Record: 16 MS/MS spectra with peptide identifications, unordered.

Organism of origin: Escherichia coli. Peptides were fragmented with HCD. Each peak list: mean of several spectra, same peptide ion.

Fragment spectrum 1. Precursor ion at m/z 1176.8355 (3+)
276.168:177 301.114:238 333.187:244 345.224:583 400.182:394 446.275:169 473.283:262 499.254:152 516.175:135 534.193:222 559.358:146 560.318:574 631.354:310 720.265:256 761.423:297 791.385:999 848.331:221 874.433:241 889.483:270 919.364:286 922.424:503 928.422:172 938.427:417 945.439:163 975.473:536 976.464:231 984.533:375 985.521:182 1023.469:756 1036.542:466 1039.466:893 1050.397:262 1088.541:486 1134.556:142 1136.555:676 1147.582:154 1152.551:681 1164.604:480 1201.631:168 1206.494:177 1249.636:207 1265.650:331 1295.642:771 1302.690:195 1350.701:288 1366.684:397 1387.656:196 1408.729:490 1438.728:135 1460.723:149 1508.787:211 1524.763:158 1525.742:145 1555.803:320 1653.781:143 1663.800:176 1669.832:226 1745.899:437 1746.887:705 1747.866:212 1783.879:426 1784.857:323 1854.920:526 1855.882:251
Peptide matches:
- GSMEEWQAMGVMN(deam)YEMESATLLTM(ox)C(cam)ASQGLR, probability 0.90
Fragment matches: 345.224 y3 | 473.283 y4 | 516.175 b5-18 | 534.193 b5 | 560.318 y5 | 631.354 y6 | 720.265 b6 | 791.385 y7 | 848.331 b7 | 874.433 y8-64 | 919.364 b8 | 938.427 y8 | 975.473 y9-64 | 976.464 y9-64 iso1 | 1039.466 y9 | 1050.397 b9 | 1088.541 y10-64 | 1134.556 y10-18 | 1152.551 y10 | 1201.631 y11-64 | 1206.494 b11 | 1265.650 y11 | 1302.690 y12-64 | 1366.684 y12 | 1524.763 y14 | 1525.742 y14 iso1 | 1653.781 y15 | 1784.857 y16

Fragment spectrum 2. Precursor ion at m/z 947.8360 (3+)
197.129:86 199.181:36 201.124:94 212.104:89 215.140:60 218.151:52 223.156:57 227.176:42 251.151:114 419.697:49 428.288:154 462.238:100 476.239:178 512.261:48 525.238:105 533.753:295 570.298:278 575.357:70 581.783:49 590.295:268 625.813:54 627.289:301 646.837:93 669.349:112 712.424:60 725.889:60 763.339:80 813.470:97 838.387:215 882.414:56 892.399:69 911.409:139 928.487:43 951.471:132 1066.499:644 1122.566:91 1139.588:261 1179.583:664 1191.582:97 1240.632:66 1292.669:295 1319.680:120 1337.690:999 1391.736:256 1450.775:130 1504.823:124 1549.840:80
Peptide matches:
- HLFNDPNIDLIVIPTPNDTHFPLAK, probability 0.99
Fragment matches: 199.181 LI-28 internal | 201.124 y2-17 | 212.104 PN internal | 218.151 y2 | 223.156 a2 | 227.176 LI internal | 251.151 b2 | 419.697 b7(2+) | 428.288 y4 | 476.239 b8(2+) | 512.261 b4 | 525.238 b9-17(2+) | 533.753 b9(2+) | 570.298 y10(2+) | 575.357 y5 | 581.783 b10-17(2+) | 590.295 b10(2+) | 627.289 b5 | 646.837 b11(2+) | 669.349 y12(2+) | 725.889 y13(2+) | 813.470 y7 | 838.387 b7 | 928.487 y8 | 951.471 b8 | 1066.499 b9 | 1122.566 y10-17 | 1139.588 y10 | 1179.583 b10 | 1240.632 y11 | 1292.669 b11 | 1319.680 y12-18 | 1337.690 y12 | 1391.736 b12 | 1450.775 y13 | 1504.823 b13 | 1549.840 y14

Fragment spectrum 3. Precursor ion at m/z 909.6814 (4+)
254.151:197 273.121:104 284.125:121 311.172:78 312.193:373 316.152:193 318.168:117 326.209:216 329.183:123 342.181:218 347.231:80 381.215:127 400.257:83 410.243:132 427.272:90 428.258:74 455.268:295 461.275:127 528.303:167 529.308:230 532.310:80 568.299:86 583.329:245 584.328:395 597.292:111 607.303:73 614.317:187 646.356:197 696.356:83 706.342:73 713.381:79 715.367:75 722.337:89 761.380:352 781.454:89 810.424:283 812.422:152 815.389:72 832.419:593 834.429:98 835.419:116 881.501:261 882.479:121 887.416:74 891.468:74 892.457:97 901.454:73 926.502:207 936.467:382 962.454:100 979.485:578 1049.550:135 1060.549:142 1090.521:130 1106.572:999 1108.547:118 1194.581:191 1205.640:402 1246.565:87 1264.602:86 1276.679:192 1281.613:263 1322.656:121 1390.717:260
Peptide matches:
- GTLGVDYKPGNWTFNLNSDFQSSQFADNANTVK, probability 0.90
Fragment matches: 254.151 b3-18 | 311.172 b4-18 | 329.183 b4 | 342.181 NLN internal | 347.231 y3 | 410.243 b5-18 | 461.275 y4 | 532.310 y5 | 646.356 y6 | 706.342 b7 | 761.380 y7 | 815.389 y8-17 | 832.419 y8 | 962.454 y9-17 | 979.485 y9 | 1090.521 y10-17 | 1194.581 y11 | 1281.613 y12

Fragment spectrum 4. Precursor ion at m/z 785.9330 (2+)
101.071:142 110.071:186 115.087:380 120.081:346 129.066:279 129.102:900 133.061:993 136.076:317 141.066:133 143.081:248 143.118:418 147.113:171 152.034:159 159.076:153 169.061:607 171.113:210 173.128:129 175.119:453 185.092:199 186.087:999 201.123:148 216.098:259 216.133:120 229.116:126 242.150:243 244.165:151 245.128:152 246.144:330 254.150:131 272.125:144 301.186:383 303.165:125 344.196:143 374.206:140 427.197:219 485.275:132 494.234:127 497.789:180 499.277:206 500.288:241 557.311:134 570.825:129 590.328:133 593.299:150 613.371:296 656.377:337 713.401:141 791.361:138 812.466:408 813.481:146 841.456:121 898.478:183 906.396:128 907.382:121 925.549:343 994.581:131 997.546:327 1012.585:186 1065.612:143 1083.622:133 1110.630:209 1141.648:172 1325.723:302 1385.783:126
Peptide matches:
- GQPSKPFVGVLSAGIN, probability 0.99
Fragment matches: 101.071 immonium Q | 120.081 immonium F | 133.061 y1 | 169.061 b2-17 | 186.087 b2 | 216.098 SAG internal | 229.116 y2-17 | 242.150 AGI internal | 246.144 y2 | 303.165 y3 | 344.196 PFV internal | 374.206 y4 | 499.277 b10(2+) | 500.288 PFVGV internal | 557.311 PSKPF internal | 590.328 b12-18(2+) | 613.371 PFVGVL internal | 656.377 PSKPFV internal | 841.456 b8 | 898.478 b9 | 997.546 b10 | 1110.630 b11 | 1325.723 b14 | 1385.783 y14

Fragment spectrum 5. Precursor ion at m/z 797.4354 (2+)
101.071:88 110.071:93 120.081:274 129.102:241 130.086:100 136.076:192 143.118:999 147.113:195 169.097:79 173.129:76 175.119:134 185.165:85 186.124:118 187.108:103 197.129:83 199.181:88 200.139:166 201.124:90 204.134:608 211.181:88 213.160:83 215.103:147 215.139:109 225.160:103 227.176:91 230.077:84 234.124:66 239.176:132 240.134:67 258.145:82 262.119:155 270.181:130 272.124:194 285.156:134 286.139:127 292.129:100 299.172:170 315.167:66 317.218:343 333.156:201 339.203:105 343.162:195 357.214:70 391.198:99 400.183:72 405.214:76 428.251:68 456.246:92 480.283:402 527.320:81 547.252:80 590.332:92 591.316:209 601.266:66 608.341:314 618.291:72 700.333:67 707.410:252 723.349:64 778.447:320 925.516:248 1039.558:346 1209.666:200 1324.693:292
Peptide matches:
- GLVDGLNFAVQYLGK, probability 0.99
Fragment matches: 101.071 immonium Q | 120.081 immonium F | 129.102 y1-18 | 130.086 y1-17 | 136.076 immonium Y | 143.118 a2 | 147.113 y1 | 185.165 LV-28 internal | 186.124 y2-18 | 187.108 y2-17 | 204.134 y2 | 213.160 LV internal | 215.103 VD internal | 234.124 NF-28 internal | 262.119 NF internal | 270.181 b3 | 272.124 VDG internal | 285.156 GLN internal | 286.139 DGL internal | 292.129 QY internal | 299.172 AVQ internal | 317.218 y3 | 333.156 NFA internal | 391.198 VQY internal | 400.183 DGLN internal | 405.214 QYL internal | 480.283 y4 | 591.316 y5-17 | 608.341 y5 | 707.410 y6 | 778.447 y7 | 925.516 y8 | 1039.558 y9 | 1209.666 y11 | 1324.693 y12

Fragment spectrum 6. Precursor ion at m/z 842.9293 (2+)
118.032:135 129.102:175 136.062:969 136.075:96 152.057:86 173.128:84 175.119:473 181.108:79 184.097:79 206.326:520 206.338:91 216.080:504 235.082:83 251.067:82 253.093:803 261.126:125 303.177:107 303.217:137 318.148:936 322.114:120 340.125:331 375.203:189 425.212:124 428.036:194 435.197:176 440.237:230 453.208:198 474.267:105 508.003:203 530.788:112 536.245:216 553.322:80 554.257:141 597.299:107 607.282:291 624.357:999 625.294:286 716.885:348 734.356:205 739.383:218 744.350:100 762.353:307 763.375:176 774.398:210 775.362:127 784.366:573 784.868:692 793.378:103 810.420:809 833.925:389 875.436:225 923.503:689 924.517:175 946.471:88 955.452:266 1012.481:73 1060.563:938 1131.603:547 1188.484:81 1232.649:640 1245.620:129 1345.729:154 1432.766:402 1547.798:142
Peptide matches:
- HDSLTAHIADAIHQR, probability 0.99
Fragment matches: 175.119 y1 | 235.082 b2-18 | 253.093 b2 | 303.177 y2 | 322.114 b3-18 | 340.125 b3 | 425.212 a4 | 435.197 b4-18 | 440.237 y3 | 453.208 b4 | 530.788 y9(2+) | 536.245 b5-18 | 553.322 y4 | 554.257 b5 | 597.299 a6 | 607.282 b6-18 | 624.357 y5 | 625.294 b6 | 716.885 y13(2+) | 734.356 a7 | 739.383 y6 | 762.353 b7 | 774.398 y14(2+) | 810.420 y7 | 833.925 p-18(2+) | 875.436 b8 | 923.503 y8 | 924.517 y8 iso1 | 946.471 b9 | 1060.563 y9 | 1131.603 y10 | 1232.649 y11 | 1245.620 b12 | 1345.729 y12 | 1432.766 y13 | 1547.798 y14

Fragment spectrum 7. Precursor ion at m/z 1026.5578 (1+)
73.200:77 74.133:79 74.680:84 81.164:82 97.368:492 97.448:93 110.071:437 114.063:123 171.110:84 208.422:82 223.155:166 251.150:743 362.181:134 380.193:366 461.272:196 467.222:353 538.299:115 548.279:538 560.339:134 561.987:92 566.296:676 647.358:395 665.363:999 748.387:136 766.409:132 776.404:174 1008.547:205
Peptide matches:
- HLESVVTNK, probability 0.99
Fragment matches: 110.071 immonium H | 223.155 a2 | 251.150 b2 | 380.193 b3 | 461.272 y4 | 467.222 b4 | 538.299 a5 | 548.279 b5-18 | 560.339 y5 | 566.296 b5 | 665.363 b6 | 748.387 b7-18 | 766.409 b7 | 776.404 y7 | 1008.547 p-18

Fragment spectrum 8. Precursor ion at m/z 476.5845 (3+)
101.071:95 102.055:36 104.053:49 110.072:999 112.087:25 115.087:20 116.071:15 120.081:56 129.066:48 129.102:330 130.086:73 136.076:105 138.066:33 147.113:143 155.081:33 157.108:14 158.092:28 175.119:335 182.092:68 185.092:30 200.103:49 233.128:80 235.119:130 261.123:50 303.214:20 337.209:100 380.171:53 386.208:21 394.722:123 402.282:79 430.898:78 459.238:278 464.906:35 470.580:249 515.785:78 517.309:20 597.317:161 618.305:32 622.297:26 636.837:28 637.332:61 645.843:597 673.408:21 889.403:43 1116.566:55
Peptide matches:
- HPYLEDRDVKR, probability 0.99
Fragment matches: 102.055 immonium E | 110.072 immonium H | 112.087 immonium R-17 | 136.076 immonium Y | 157.108 y1-18 | 158.092 y1-17 | 175.119 y1 | 233.128 PY-28 internal | 235.119 b2 | 261.123 PY internal | 303.214 y2 | 337.209 y5(2+) | 380.171 b3-18 | 386.208 y6-17(2+) | 394.722 y6(2+) | 402.282 y3 | 430.898 y10(3+) | 459.238 y7(2+) | 470.580 p-18(3+) | 515.785 y8(2+) | 517.309 y4 | 597.317 y9(2+) | 618.305 b10-18(2+) | 622.297 b5-18 | 636.837 y10-18(2+) | 637.332 y10-17(2+) | 645.843 y10(2+) | 673.408 y5

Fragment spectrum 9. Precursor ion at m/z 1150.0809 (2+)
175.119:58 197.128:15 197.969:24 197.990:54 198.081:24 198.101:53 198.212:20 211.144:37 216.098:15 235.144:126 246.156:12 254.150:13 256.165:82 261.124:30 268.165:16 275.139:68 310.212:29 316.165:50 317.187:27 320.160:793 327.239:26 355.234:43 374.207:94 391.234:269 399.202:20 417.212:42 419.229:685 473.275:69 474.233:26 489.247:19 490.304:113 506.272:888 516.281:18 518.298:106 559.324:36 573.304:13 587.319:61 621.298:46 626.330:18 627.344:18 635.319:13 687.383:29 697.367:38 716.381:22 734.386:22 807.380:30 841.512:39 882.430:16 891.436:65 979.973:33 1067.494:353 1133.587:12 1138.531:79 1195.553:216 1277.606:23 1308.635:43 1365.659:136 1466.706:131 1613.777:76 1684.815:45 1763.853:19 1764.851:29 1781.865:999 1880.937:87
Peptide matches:
- GVYVVPAFTGLGAPYWDPYAR, probability 0.99
Fragment matches: 175.119 y1 | 197.128 VP internal | 246.156 y2 | 261.124 PY internal | 268.165 VPA internal | 316.165 PAF internal | 320.160 b3 | 391.234 a4 | 417.212 PAFT internal | 419.229 b4 | 474.233 PAFTG internal | 489.247 y4-17 | 490.304 a5 | 506.272 y4 | 518.298 b5 | 587.319 PAFTGL internal | 621.298 y5 | 807.380 y6 | 882.430 y16-18(2+) | 891.436 y16(2+) | 1067.494 y8 | 1138.531 y9 | 1195.553 y10 | 1308.635 y11 | 1365.659 y12 | 1466.706 y13 | 1613.777 y14 | 1684.815 y15 | 1763.853 y16-18 | 1764.851 y16-17 | 1781.865 y16 | 1880.937 y17

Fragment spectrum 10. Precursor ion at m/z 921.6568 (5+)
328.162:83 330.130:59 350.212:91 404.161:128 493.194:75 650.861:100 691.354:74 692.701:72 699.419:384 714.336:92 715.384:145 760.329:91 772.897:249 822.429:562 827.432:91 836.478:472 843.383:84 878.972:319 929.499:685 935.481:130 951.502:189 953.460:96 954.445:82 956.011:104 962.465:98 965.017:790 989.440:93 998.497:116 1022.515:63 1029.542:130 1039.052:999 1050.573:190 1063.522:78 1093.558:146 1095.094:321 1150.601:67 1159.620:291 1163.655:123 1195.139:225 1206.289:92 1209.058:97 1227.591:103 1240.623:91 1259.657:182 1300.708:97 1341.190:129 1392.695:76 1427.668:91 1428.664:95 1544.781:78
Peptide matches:
- GSQMQDLTQPQHINTMLYEAELFATLVDEHLVDHPGLAVSR, probability 0.99
Fragment matches: 330.130 EAE internal | 350.212 y7(2+) | 404.161 b4 | 493.194 YEAE internal | 650.861 y12(2+) | 691.354 PQHINT internal | 692.701 y19(3+) | 699.419 y7 | 715.384 y13(2+) | 760.329 b7 | 772.897 y14(2+) | 822.429 y15(2+) | 836.478 y8 | 878.972 y16(2+) | 929.499 y17(2+) | 951.502 y9 | 953.460 b17-18(2+) | 956.011 y18-18(2+) | 962.465 b17(2+) | 965.017 y18(2+) | 989.440 b9 | 1029.542 y19-18(2+) | 1050.573 y10 | 1095.094 y20(2+) | 1150.601 y21-18(2+) | 1159.620 y21(2+) | 1163.655 y11 | 1195.139 y22(2+) | 1259.657 y23(2+) | 1300.708 y12 | 1341.190 y24(2+) | 1544.781 y14

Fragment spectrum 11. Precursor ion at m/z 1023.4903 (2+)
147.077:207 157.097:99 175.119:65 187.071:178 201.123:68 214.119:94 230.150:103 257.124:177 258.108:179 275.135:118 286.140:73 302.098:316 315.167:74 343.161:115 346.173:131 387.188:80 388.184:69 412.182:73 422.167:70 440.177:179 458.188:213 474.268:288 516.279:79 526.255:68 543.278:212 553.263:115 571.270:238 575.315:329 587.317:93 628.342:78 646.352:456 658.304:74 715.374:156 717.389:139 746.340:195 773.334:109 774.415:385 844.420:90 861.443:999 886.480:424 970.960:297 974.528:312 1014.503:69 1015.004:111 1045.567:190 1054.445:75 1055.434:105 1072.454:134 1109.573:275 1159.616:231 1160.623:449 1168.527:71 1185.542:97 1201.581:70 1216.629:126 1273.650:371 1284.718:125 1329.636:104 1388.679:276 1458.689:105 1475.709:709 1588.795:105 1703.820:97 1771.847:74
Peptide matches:
- GVGEDISDGGNAISGAATKAQQ, probability 0.99
Fragment matches: 147.077 y1 | 157.097 b2 | 187.071 GE internal | 201.123 IS internal | 214.119 b3 | 230.150 TK internal | 257.124 y2-18 | 258.108 y2-17 | 275.135 y2 | 286.140 VGE internal | 302.098 GED internal | 315.167 a4 | 343.161 b4 | 346.173 y3 | 440.177 b5-18 | 458.188 b5 | 474.268 y4 | 543.278 a6 | 553.263 b6-18 | 571.270 b6 | 575.315 y5 | 628.342 y6-18 | 646.352 y6 | 658.304 b7 | 717.389 y7 | 773.334 b8 | 774.415 y8 | 844.420 y9-17 | 861.443 y9 | 974.528 y10 | 1045.567 y11 | 1054.445 b12-18 | 1055.434 b12-17 | 1072.454 b12 | 1159.616 y12 | 1185.542 b13 | 1216.629 y13 | 1273.650 y14 | 1388.679 y15 | 1458.689 y16-17 | 1475.709 y16 | 1588.795 y17 | 1703.820 y18 | 1771.847 b20

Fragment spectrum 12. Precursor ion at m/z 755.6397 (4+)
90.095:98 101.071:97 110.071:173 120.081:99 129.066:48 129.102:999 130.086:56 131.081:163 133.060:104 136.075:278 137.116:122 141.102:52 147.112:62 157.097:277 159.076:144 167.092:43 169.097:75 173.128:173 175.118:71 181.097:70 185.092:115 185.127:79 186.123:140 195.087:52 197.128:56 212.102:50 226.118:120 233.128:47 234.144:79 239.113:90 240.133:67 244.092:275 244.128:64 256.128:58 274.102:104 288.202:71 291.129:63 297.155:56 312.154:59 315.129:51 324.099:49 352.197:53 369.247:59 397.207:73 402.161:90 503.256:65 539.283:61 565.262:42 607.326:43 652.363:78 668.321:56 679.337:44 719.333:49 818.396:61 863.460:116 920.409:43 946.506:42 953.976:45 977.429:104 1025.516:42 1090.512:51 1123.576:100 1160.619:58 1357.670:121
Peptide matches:
- GVSADQISIVSYGKEKPAVLGHDEAAYSK, probability 0.90
Fragment matches: 101.071 immonium Q | 110.071 immonium H | 129.102 a2 | 130.086 y1-17 | 131.081 SA-28 internal | 136.075 immonium Y | 141.102 PA-28 internal | 147.112 y1 | 157.097 b2 | 159.076 SA internal | 167.092 GH-28 internal | 169.097 PA internal | 186.123 GK internal | 195.087 GH internal | 226.118 b3-18 | 234.144 y2 | 244.092 DQ internal | 244.128 b3 | 274.102 SAD internal | 297.155 b4-18 | 315.129 ADQ internal | 397.207 y3 | 402.161 SADQ internal | 539.283 y5 | 668.321 y6 | 679.337 y13(2+) | 920.409 y8 | 977.429 y9 | 1025.516 y19(2+) | 1090.512 y10 | 1357.670 y13

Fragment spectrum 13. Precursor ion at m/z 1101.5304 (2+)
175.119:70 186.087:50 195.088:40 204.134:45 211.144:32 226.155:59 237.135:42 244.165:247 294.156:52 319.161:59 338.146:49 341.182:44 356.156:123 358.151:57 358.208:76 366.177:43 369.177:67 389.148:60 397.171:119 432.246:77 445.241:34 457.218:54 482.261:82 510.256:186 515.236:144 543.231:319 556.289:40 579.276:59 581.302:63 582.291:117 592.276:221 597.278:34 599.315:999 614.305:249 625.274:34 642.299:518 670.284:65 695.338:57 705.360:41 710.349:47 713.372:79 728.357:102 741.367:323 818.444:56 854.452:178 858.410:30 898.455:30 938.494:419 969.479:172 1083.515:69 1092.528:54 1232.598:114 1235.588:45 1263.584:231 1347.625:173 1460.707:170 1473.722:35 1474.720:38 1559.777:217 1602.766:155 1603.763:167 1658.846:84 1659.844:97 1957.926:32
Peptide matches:
- GQ(deam)YGHVVIDMYPLEPGSNPK, probability 0.99
Fragment matches: 195.088 GH internal | 211.144 PL internal | 226.155 y2-18 | 237.135 HV internal | 244.165 y2 | 294.156 GHV internal | 341.182 y3-17 | 356.156 PGSN internal | 358.151 YGH internal | 358.208 y3 | 389.148 b4-18 | 445.241 y4 | 457.218 YGHV internal | 581.302 y6-18 | 582.291 y6-17 | 599.315 y6 | 625.274 b6-18 | 710.349 y7-18 | 728.357 y7 | 898.455 y16(2+) | 938.494 y9 | 1092.528 p-18(2+) | 1232.598 y11 | 1347.625 y12 | 1460.707 y13 | 1559.777 y14 | 1658.846 y15 | 1659.844 y15 iso1

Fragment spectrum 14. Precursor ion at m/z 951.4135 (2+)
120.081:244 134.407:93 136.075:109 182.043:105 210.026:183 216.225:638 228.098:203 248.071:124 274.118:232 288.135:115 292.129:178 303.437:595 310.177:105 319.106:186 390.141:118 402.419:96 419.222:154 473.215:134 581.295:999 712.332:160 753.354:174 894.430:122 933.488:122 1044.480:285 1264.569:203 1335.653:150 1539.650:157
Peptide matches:
- GSFAGAM(ox)GYGQFMPSSYK, probability 0.90
Fragment matches: 120.081 immonium F | 136.075 immonium Y | 274.118 b3-18 | 292.129 b3 | 310.177 y2 | 473.215 b6-18 | 581.295 y5 | 712.332 y6 | 1044.480 y9 | 1264.569 y11 | 1539.650 y14

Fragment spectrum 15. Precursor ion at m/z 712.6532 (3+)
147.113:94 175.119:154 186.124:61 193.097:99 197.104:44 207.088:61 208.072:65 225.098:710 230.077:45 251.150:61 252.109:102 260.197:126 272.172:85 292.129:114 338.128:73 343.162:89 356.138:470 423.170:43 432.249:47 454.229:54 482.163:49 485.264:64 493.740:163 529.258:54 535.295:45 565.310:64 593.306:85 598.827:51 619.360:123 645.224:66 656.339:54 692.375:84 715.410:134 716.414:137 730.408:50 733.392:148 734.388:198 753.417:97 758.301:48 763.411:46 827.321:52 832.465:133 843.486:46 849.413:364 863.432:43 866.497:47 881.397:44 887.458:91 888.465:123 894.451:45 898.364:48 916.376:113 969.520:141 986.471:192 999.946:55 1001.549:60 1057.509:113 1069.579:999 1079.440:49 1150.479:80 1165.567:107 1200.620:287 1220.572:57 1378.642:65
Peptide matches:
- HNDDYLSAYAHN(deam)DTMLVR, probability 0.99
Fragment matches: 175.119 y1 | 252.109 b2 | 423.170 b7(2+) | 482.163 b4 | 493.740 y8(2+) | 529.258 y9(2+) | 619.360 y5 | 645.224 b5 | 734.388 y6 | 849.413 y7 | 898.364 b8-18 | 916.376 b8 | 986.471 y8 | 999.946 y17(2+) | 1057.509 y9 | 1079.440 b9 | 1150.479 b10 | 1220.572 y10 | 1378.642 y12

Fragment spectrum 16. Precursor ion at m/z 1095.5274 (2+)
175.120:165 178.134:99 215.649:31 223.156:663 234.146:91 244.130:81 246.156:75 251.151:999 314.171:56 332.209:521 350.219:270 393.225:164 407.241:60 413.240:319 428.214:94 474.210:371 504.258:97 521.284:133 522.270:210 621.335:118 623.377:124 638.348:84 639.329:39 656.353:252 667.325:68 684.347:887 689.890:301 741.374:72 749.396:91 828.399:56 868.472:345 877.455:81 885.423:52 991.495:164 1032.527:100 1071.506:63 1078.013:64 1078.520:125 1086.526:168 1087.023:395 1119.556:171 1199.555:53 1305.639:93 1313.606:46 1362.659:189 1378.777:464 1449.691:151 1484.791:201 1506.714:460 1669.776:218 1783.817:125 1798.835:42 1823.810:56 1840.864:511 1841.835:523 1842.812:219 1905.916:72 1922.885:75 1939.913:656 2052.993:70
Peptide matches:
- HLVGNYGSGWQNQQVEFAR, probability 0.99
Fragment matches: 175.120 y1 | 223.156 a2 | 246.156 y2 | 251.151 b2 | 332.209 b3-18 | 350.219 b3 | 393.225 y3 | 407.241 b4 | 504.258 b5-17 | 521.284 b5 | 522.270 y4 | 621.335 y5 | 656.353 a6 | 667.325 b6-17 | 684.347 b6 | 741.374 b7 | 749.396 y6 | 828.399 b8 | 877.455 y7 | 885.423 b9 | 991.495 y8 | 1071.506 b10 | 1086.526 p-18(2+) | 1087.023 p-17(2+) | 1119.556 y9 | 1199.555 b11 | 1305.639 y10 | 1313.606 b12 | 1362.659 y11 | 1449.691 y12 | 1506.714 y13 | 1669.776 y14 | 1783.817 y15 | 1823.810 y16-17 | 1922.885 y17-17 | 1939.913 y17 | 2052.993 y18